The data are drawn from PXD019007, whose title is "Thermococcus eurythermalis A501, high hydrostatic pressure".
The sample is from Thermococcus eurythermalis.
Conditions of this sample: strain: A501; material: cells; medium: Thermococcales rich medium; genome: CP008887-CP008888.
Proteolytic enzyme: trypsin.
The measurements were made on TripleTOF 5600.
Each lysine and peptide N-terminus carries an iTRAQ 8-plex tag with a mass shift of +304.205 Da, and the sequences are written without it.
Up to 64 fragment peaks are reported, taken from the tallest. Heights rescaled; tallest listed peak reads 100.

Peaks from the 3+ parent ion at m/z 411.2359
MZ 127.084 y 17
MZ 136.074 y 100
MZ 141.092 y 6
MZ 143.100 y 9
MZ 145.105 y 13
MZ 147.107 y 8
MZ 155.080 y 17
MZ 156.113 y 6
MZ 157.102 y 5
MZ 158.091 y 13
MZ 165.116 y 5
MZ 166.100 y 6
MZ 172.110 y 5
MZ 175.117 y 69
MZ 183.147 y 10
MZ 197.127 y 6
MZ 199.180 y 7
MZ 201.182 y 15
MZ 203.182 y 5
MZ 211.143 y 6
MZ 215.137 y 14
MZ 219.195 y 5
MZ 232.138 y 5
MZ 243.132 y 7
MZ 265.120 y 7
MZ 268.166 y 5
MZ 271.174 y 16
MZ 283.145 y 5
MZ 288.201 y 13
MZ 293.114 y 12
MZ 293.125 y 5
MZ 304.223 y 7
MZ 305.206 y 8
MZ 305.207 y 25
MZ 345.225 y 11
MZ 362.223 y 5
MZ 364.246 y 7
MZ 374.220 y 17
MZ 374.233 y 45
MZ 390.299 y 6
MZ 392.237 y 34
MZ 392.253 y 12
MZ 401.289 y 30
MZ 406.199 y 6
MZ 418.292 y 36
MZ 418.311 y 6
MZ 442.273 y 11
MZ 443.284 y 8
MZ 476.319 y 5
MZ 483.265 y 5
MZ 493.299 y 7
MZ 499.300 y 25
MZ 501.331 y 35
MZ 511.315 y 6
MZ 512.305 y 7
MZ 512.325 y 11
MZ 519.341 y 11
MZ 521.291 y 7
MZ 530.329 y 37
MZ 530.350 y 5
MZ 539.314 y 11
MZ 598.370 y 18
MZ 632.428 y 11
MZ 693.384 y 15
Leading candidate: SFYELIR
Confidence: 0.99
Next best: -
Chemical formula: C51[13C]7H90N13[15N]O15 | Error: -4.6 ppm | Explained intensity: 40% | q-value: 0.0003 | From protein: DNA primase DnaG (dnaG, A0A097QTT1) | Location: 307-313 | Measured neutral mass: 1230.686 Da | Order taken from the database: none
Identified fragments:
mz,ion
136.074,immonium Y
158.091,y1-NH3
175.117,y1
271.174,y2-NH3
288.201,y2
364.246,a1
392.237,b1
401.289,y3
511.315,a2
512.325,y4-H2O
521.291,b2-H2O
530.329,y4
539.314,b2
693.384,y5